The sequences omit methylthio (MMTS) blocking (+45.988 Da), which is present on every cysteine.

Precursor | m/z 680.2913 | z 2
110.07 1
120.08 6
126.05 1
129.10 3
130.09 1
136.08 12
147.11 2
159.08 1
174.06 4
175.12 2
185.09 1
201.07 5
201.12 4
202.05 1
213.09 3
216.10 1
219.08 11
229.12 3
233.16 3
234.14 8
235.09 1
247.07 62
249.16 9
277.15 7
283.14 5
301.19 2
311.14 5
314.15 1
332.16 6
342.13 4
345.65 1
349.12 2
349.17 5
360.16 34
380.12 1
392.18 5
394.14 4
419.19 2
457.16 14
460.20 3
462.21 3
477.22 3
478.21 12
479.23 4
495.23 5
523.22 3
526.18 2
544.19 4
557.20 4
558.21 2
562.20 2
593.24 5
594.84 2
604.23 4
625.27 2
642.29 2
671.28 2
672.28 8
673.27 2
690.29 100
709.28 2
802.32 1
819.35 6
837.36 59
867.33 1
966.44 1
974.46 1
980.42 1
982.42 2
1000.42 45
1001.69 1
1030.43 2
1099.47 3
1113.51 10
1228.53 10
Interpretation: MDIYFPDEDSK - 0.99
Mods: none
Elemental formula: C60H86N12O22S
Cleavages seen: 10 of 10
From protein: Kynurenine formamidase (Afmid, M0RC77)
Peak labels:
120.08: F immonium
129.10: y(1)-18
130.09: y(1)-17
136.08: Y immonium
147.11: y(1)
185.09: int. PD-28
201.12: int. DI-28
213.09: int. PD
219.08: a(2)
229.12: int. DI
234.14: y(2)
247.07: b(2)
249.16: int. IY-28
277.15: int. IY
283.14: int. YF-28
311.14: int. YF
332.16: a(3)
342.13: int. PDE
345.65: y(6)^2
349.17: y(3)
360.16: b(3)
392.18: int. DIY
419.19: y(7)^2
457.16: int. PDED
460.20: y(4)-18
478.21: y(4)
495.23: a(4)
523.22: b(4)
544.19: int. PDEDS
593.24: y(5)
671.28: parent-18^2
672.28: y(6)-18
673.27: y(6)-17
690.29: y(6)
819.35: y(7)-18
837.36: y(7)
982.42: y(8)-18
1000.42: y(8)
1113.51: y(9)
1228.53: y(10)

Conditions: Organism: Rattus norvegicus. Sample conditions: strain: BXH6 recombinant inbred; material: liver; genotype: Tuft1 nonsense mutant. The digest was prepared with trypsin. MS/MS on Orbitrap Exploris 480, fragmentation by HCD.